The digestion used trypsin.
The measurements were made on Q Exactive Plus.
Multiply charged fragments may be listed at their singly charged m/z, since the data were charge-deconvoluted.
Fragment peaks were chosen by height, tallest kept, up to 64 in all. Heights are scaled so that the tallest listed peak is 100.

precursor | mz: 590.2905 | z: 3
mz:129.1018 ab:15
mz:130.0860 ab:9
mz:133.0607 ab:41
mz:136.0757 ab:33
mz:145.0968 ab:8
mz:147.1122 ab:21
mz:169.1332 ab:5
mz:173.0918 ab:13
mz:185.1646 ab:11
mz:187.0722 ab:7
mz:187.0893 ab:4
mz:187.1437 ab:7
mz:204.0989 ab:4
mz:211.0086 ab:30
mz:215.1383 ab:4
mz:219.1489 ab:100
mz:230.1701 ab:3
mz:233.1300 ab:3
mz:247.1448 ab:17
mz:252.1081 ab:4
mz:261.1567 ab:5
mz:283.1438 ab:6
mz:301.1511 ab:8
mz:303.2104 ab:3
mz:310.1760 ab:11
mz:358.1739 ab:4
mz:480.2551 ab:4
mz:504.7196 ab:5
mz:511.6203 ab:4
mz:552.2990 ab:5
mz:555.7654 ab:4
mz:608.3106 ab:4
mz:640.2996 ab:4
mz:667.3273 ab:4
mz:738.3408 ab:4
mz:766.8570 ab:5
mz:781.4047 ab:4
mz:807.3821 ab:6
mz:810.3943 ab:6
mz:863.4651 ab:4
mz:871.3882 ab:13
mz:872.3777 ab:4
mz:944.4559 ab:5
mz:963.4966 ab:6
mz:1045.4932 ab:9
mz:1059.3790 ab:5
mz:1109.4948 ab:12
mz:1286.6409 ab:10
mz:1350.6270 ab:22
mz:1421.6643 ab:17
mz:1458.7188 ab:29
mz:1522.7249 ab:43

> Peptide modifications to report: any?
Yes. Mods: oxidation on M11.

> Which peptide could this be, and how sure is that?
  FVTAAGITHGM[Oxidation]DELYK, 0.99

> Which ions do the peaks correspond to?
129.10 (y1-H2O), 130.09 (y1-NH3), 136.08 (immonium Y), 145.10 (internal-TA-CO), 147.11 (y1), 173.09 (internal-TA), 187.14 (internal-IT-CO), 215.14 (internal-IT), 219.15 (a2), 247.14 (b2), 301.15 (internal-TAAG), 310.18 (y2), 504.72 (y8++), 552.30 (y4), 640.30 (y11++), 667.33 (y5), 807.38 (y7-CH4SO), 871.39 (y7), 1045.49 (y9-CH4SO), 1109.49 (y9), 1286.64 (y12-CH4SO), 1350.63 (y12), 1421.66 (y13), 1458.72 (y14-CH4SO), 1522.72 (y14)